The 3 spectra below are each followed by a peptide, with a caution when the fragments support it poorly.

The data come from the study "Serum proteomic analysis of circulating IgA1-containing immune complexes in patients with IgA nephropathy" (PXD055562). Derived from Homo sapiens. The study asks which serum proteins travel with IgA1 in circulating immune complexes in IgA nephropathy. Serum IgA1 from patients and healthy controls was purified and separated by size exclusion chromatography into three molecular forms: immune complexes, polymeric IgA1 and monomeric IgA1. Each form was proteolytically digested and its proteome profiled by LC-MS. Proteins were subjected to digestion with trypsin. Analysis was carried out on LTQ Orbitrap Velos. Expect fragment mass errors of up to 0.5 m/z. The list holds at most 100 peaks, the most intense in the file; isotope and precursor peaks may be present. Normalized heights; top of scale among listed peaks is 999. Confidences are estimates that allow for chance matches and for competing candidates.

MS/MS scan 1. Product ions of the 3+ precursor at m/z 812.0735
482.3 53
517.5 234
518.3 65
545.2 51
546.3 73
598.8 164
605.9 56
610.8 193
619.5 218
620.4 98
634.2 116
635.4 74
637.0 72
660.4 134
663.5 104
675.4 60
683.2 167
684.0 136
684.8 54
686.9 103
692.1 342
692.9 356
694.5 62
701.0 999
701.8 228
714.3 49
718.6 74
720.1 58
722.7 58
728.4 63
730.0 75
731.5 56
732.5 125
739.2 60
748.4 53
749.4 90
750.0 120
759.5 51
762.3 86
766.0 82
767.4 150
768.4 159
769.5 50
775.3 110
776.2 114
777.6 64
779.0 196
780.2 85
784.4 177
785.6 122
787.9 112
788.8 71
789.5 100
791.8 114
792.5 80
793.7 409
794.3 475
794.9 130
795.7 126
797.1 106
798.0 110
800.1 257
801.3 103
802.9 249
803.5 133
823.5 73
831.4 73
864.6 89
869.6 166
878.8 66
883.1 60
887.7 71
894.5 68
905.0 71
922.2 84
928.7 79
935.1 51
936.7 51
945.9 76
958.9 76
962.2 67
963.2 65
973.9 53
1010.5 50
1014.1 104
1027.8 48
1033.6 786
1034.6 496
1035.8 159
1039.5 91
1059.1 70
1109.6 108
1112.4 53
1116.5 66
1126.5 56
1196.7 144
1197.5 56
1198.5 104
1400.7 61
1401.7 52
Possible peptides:
1. AQQIHSQTSQQYPLYDLDLGK with an M+1 precursor - 85%
2. other - 15%
Assignments: 701.0 is b12 2+, 1033.6 is y9, 1034.6 is y9 isotope, 793.7 is b7, 692.1 is b12-H2O 2+, 517.5 is y9 2+, 619.5 is b11 2+, 598.8 is y10 2+, 1196.7 is y10, 660.4 is y6, 1109.6 is b10, 797.1 is b14-H2O 2+, 749.4 is b13 2+, 928.7 is y16 2+, 823.5 is y7, 887.7 is b15 2+, 1059.1 is b18 2+, 894.5 is b8, 1400.7 is b12, 1197.5 is y10 isotope, 1401.7 is b12 isotope

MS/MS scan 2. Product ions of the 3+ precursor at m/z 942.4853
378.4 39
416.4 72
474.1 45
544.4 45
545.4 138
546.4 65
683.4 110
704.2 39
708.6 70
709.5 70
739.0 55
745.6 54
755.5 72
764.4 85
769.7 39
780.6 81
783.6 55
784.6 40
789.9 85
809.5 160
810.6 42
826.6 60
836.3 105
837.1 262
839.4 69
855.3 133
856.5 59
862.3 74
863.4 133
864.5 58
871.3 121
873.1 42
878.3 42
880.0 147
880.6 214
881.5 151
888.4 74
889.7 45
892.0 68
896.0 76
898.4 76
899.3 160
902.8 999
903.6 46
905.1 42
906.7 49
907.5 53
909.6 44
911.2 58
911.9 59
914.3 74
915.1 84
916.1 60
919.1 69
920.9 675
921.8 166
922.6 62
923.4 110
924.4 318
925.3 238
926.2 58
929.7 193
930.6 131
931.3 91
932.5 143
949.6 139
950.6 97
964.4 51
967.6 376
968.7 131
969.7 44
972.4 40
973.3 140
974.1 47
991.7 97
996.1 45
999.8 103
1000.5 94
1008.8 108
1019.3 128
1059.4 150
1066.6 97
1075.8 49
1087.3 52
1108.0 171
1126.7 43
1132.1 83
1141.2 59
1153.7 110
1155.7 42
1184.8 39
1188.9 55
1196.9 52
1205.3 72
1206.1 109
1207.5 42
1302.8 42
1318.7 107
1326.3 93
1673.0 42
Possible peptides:
1. LELELRPTGEIEQYSVSATYELQR with an M+1 precursor - 20%
2. LELELRPTGEIEQ[Deamidated]YSVSATYELQR - 20%
3. other - 60%
Assignments, taking the likeliest candidate: 920.9 is b16-H2O 2+, 967.6 is y8, 880.6 is y7, 929.7 is b16 2+, 809.5 is y6, 881.5 is y7 isotope, 1059.4 is b19 2+, 880.0 is b15 2+, 973.3 is b17 2+, 949.6 is y8-H2O, 545.4 is y4, 863.4 is y7-NH3, 968.7 is y8 isotope, 1153.7 is y10, 1008.8 is b18 2+, 999.8 is b18-H2O 2+, 1066.6 is y9, 991.7 is b9-H2O, 1205.3 is b21 2+, 416.4 is y3, 708.6 is y5, 546.4 is y4 isotope, 864.5 is y7-NH3 isotope, 810.6 is y6 isotope

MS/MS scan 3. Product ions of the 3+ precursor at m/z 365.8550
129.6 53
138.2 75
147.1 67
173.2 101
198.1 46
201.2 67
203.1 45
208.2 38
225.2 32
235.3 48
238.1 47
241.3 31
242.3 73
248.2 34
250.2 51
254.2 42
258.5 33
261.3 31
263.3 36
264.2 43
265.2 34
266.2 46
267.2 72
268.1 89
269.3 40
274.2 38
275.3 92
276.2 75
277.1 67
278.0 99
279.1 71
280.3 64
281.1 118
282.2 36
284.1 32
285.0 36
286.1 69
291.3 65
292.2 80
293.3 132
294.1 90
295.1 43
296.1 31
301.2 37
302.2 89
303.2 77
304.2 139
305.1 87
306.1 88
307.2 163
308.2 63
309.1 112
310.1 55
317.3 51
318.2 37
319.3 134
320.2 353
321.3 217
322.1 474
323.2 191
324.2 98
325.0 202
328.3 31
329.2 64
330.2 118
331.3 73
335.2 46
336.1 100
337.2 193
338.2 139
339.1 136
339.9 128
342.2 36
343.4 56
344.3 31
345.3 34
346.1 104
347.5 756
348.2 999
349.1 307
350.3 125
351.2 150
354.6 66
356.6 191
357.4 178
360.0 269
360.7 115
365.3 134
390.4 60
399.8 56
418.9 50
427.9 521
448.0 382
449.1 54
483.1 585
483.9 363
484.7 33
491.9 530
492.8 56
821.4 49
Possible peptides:
1. IQDWYDKK - 75%
2. other - 25%
Assignments: 491.9 is y7 2+, 427.9 is y6 2+, 360.0 is precursor-H2O 3+, 275.3 is y2, 147.1 is y1, 329.2 is a3, 390.4 is y3, 821.4 is b6